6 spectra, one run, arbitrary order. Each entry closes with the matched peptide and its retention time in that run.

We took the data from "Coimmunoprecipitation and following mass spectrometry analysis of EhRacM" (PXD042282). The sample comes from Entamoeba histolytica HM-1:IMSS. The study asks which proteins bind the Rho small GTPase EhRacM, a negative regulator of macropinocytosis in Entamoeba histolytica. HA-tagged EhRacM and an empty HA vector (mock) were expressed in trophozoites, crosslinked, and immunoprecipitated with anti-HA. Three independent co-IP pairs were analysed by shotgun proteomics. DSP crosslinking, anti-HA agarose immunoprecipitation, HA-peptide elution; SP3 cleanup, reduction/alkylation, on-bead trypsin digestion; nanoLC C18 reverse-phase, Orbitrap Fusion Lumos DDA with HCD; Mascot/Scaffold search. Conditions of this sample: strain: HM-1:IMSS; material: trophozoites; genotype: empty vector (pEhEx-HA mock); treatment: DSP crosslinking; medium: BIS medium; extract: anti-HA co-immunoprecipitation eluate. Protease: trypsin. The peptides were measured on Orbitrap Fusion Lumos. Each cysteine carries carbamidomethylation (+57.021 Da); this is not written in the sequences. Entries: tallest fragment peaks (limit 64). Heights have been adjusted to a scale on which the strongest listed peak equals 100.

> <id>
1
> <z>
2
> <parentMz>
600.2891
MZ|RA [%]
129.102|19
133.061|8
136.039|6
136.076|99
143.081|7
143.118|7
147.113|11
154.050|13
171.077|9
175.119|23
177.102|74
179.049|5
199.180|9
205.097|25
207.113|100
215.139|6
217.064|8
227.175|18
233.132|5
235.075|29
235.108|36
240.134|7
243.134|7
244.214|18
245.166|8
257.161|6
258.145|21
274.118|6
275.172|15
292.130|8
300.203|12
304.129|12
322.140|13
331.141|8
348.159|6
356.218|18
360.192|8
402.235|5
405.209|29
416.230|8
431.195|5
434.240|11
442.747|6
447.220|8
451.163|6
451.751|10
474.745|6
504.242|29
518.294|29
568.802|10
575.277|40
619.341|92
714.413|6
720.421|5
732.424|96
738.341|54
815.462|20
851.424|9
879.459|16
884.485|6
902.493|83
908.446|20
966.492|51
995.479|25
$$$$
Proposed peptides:
* GFSGLYAGGDQK (99%)
Peak annotations:
- 129.102: y1-H2O
- 136.076: imm Y
- 147.113: y1
- 177.102: a2
- 205.097: b2
- 257.161: y2-H2O
- 258.145: y2-NH3
- 274.118: b3-H2O
- 275.172: y2
- 292.130: b3
- 331.141: b4-H2O
- 447.220: y4
- 504.242: y5
- 575.277: y6
- 738.341: y7
- 851.424: y8
- 908.446: y9
- 995.479: y10
Retention time: 47.0 min

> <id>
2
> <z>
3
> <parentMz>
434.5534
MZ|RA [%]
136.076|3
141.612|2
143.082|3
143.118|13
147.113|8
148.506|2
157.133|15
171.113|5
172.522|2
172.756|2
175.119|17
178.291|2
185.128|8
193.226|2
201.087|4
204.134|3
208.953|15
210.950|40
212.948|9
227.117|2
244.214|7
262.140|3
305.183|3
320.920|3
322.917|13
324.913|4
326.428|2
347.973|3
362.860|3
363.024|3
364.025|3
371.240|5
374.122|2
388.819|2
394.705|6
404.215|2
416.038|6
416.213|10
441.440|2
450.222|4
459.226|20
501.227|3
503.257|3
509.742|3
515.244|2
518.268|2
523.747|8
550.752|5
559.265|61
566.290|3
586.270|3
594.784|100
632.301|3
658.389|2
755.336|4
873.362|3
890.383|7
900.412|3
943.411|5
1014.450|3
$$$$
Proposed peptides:
* IAAEEREQAER (99%)
Peak annotations:
- 143.082: internal AA
- 157.133: a2
- 175.119: y1
- 185.128: b2
- 201.087: internal AE
- 394.705: y6++
- 450.222: y7-H2O++
- 459.226: y7++
- 503.257: y4
- 523.747: y8++
- 550.752: y9-NH3++
- 559.265: y9++
- 586.270: y10-NH3++
- 594.784: y10++
- 632.301: y5
- 900.412: y7-NH3
Retention time: 20.2 min

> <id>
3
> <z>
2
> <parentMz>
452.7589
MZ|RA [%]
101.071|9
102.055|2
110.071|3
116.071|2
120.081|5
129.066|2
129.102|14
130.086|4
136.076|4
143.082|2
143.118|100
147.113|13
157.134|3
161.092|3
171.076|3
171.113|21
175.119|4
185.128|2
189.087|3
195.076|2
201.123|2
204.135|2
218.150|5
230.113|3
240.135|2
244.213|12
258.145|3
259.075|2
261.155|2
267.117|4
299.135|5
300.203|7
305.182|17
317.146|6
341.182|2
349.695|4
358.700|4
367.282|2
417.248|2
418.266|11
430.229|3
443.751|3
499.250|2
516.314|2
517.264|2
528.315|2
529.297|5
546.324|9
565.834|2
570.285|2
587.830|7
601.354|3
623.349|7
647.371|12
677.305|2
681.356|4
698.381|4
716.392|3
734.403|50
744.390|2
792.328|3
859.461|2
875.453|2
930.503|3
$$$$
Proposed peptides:
* GLSTQISAK (99%)
Peak annotations:
- 101.071: imm Q
- 129.102: y1-H2O
- 130.086: y1-NH3
- 143.118: a2
- 147.113: y1
- 161.092: internal ST-CO
- 171.076: internal ST-H2O
- 171.113: b2
- 189.087: internal ST
- 201.123: y2-NH3
- 218.150: y2
- 230.113: internal TQ
- 240.135: b3-H2O
- 258.145: b3
- 299.135: internal STQ-H2O
- 305.182: y3
- 317.146: internal STQ
- 341.182: b4-H2O
- 358.700: y7-H2O++
- 418.266: y4
- 430.229: internal LSTQ
- 443.751: p-H2O++
- 528.315: y5-H2O
- 529.297: y5-NH3
- 546.324: y5
- 647.371: y6
- 716.392: y7-H2O
- 734.403: y7
Retention time: 33.3 min

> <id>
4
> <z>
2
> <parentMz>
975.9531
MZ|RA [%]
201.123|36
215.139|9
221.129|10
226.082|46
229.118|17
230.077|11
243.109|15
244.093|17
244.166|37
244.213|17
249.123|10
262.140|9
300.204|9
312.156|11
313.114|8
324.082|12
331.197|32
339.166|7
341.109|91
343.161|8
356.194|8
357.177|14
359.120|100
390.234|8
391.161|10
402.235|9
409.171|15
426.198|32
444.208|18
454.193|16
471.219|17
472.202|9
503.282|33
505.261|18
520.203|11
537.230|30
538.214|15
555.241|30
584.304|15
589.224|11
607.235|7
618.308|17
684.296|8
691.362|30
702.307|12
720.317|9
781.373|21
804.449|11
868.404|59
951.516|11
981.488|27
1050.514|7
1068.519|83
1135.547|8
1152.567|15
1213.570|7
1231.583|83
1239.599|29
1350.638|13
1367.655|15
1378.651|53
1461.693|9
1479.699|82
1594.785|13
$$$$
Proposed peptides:
* ENDITFYSISYDTASPK (99%)
Peak annotations:
- 201.123: internal SI
- 215.139: internal IT
- 221.129: internal TF-CO
- 226.082: b2-H2O
- 229.118: internal DI
- 230.077: internal ND
- 244.093: b2
- 244.166: y2
- 249.123: internal TF
- 331.197: y3
- 341.109: b3-H2O
- 343.161: internal NDI
- 357.177: internal TASP
- 359.120: b3
- 402.235: y4
- 444.208: a4
- 454.193: b4-H2O
- 472.202: b4
- 503.282: y5
- 555.241: b5-H2O
- 618.308: y6
- 702.307: b6-H2O
- 720.317: b6
- 781.373: y7
- 868.404: y8
- 981.488: y9
- 1050.514: y10-H2O
- 1068.519: y10
- 1213.570: y11-H2O
- 1231.583: y11
- 1378.651: y12
- 1461.693: y13-H2O
- 1479.699: y13
Retention time: 68.2 min

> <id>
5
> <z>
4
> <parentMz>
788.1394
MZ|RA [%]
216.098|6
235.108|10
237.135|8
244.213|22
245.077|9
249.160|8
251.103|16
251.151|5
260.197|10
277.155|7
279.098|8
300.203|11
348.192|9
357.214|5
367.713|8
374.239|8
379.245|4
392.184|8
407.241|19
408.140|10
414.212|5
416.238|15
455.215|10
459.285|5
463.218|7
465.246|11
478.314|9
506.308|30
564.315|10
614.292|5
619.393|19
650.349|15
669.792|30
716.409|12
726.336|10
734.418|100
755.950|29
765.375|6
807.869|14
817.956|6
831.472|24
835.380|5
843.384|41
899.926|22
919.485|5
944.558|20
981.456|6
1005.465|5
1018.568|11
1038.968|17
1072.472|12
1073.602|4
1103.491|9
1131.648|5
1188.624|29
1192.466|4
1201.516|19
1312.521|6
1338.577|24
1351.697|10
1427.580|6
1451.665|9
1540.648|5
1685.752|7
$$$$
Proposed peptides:
* AVVHVIDPLEDYIAYLHECFDFENLK (99%)
Peak annotations:
- 235.108: internal AY
- 237.135: internal VH
- 245.077: internal ED
- 249.160: internal YI-CO
- 251.103: internal DY-CO
- 251.151: internal LH
- 260.197: y2
- 277.155: internal YI
- 279.098: internal DY
- 348.192: internal YIA
- 357.214: y3-NH3
- 367.713: b7++
- 374.239: y3
- 379.245: a4
- 392.184: internal DYI
- 407.241: b4
- 408.140: internal EDY
- 414.212: internal YLH
- 416.238: b8++
- 455.215: internal DPLE
- 463.218: internal DYIA
- 465.246: internal HVID
- 478.314: a5
- 506.308: b5
- 619.393: b6
- 650.349: y5
- 669.792: y10++
- 716.409: b7-H2O
- 726.336: y11++
- 734.418: b7
- 765.375: y6
- 807.869: y12++
- 831.472: b8
- 843.384: y13++
- 899.926: y14++
- 944.558: b9
- 981.456: y15++
- 1038.968: y16++
- 1072.472: y8
- 1073.602: b10
- 1103.491: y17++
- 1188.624: b11
- 1201.516: y9
- 1338.577: y10
- 1351.697: b12
- 1451.665: y11
- 1685.752: y13
Retention time: 89.8 min

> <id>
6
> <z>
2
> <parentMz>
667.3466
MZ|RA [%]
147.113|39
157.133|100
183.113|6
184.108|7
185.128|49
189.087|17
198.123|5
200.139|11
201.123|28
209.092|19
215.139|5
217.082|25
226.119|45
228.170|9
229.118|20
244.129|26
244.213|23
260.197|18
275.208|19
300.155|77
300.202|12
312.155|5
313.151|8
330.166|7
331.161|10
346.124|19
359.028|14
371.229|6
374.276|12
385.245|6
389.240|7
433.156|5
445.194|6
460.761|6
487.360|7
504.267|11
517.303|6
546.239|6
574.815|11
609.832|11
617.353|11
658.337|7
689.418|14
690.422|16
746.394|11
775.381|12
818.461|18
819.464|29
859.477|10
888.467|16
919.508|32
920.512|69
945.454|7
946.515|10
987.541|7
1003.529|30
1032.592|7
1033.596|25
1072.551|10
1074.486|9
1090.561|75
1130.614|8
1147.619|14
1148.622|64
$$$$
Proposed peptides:
* DKSGSLELDELK (99%)
Peak annotations:
- 147.113: y1
- 226.119: b2-H2O
- 244.129: b2
- 260.197: y2
- 312.155: internal SLE-H2O
- 313.151: b3-H2O
- 330.166: internal SLE
- 331.161: b3
- 371.229: y3-H2O
- 389.240: y3
- 504.267: y4
- 609.832: y11++
- 617.353: y5
- 658.337: p-H2O++
- 746.394: y6
- 859.477: y7
- 945.454: b9
- 946.515: y8
- 1003.529: y9
- 1072.551: y10-H2O
- 1074.486: b10
- 1090.561: y10
Likely interfering peptide: ALDLTESDIVKK/2 at m/z 666.38, with b2 185.128, y2 275.208, b3 300.155, y3 374.276, y4 487.360, y6 689.418, y7 818.461, y8 919.508, y9 1032.592, y10 1147.619
Retention time: 50.8 min